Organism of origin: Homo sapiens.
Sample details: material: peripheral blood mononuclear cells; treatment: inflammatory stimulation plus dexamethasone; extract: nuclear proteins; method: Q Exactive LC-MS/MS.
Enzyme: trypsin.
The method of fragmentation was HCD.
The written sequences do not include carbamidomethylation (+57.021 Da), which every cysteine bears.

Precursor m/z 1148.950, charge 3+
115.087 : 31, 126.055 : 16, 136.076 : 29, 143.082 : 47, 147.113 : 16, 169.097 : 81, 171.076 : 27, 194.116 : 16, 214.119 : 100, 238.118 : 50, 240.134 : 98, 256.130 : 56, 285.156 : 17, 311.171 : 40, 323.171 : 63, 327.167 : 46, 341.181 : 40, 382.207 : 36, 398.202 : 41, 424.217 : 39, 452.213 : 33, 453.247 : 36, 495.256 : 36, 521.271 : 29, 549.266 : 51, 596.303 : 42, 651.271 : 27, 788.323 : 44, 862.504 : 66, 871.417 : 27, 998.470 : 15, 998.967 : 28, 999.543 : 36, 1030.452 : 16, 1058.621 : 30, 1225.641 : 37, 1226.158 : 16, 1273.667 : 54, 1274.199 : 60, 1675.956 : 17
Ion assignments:
mz,ion
147.113,y1 +K
862.504,y8
1058.621,y10 +PV
1675.956,y16
143.082,b2 +AA
214.119,b3 +A
285.156,b4 +A
382.207,b5 +P
453.247,b6 +A
194.116,y4-NH3^2
115.087,a2
240.134,internal AAP
311.171,internal AAAP
323.171,internal PPQ
341.181,internal PAAT
452.213,internal PPEGA
549.266,internal PPPEGA
Potential peptides: {"AAAAPAATTATPPPEGAPPQPGVHNLPVPTLFGTVK via the M+1 peak": "75%", "AAAAPAATTATPPPEGAPPQ[+0.9840]PGVHNLPVPTLFGTVK": "10%"}
Source protein: Zinc finger CCCH domain-containing protein 4 (ZC3H4, Q9UPT8); Location: 1225-1260; Protein's organism: Homo sapiens; Measured neutral mass: 3443.828 Da (M+1 peak)